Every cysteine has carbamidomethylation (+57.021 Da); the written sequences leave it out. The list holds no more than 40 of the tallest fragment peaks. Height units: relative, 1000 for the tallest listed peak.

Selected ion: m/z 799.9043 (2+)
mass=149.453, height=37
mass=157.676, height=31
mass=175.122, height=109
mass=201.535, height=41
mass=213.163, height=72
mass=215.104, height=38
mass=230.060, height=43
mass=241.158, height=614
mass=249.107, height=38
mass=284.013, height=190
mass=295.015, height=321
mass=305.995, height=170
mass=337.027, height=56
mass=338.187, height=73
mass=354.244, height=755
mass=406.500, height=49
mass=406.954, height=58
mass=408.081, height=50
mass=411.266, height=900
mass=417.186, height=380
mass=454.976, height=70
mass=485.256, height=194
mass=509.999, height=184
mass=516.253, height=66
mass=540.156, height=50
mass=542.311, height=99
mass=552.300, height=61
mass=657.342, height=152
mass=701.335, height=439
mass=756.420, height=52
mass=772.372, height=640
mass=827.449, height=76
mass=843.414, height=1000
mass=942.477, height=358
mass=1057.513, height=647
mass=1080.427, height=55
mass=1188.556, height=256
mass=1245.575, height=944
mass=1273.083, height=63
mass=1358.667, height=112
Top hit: [+42.0106]-VVIGMDVAASEFYR
Probability: 99%
Elemental formula: C72H111N17O22S | Protein: Beta-enolase (ENO3, P13929) | Species: Homo sapiens | Neutral mass: 1597.794 Da
Annotated peaks:
mass=149.453, height=37 = ?
mass=157.676, height=31 = ?
mass=175.122, height=109 = y1+
mass=201.535, height=41 = ?
mass=213.163, height=72 = a2+
mass=215.104, height=38 = ?
mass=230.060, height=43 = ?
mass=241.158, height=614 = b2+
mass=249.107, height=38 = ?
mass=284.013, height=190 = ?
mass=295.015, height=321 = ?
mass=305.995, height=170 = ?
mass=337.027, height=56 = ?
mass=338.187, height=73 = y2+
mass=354.244, height=755 = b3+
mass=406.500, height=49 = ?
mass=406.954, height=58 = ?
mass=408.081, height=50 = ?
mass=411.266, height=900 = b4+
mass=417.186, height=380 = internal IGMD
mass=454.976, height=70 = ?
mass=485.256, height=194 = y3+
mass=509.999, height=184 = ?
mass=516.253, height=66 = ?
mass=540.156, height=50 = ?
mass=542.311, height=99 = b5+
mass=552.300, height=61 = ?
mass=657.342, height=152 = b6+
mass=701.335, height=439 = y5+
mass=756.420, height=52 = ?
mass=772.372, height=640 = y6+
mass=827.449, height=76 = b8+
mass=843.414, height=1000 = y7+
mass=942.477, height=358 = y8+
mass=1057.513, height=647 = y9+
mass=1080.427, height=55 = ?
mass=1188.556, height=256 = y10+
mass=1245.575, height=944 = y11+
mass=1273.083, height=63 = ?
mass=1358.667, height=112 = y12+

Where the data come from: Species sampled: Homo sapiens. Digestion of the proteins employed trypsin. Precursor fragmentation: HCD.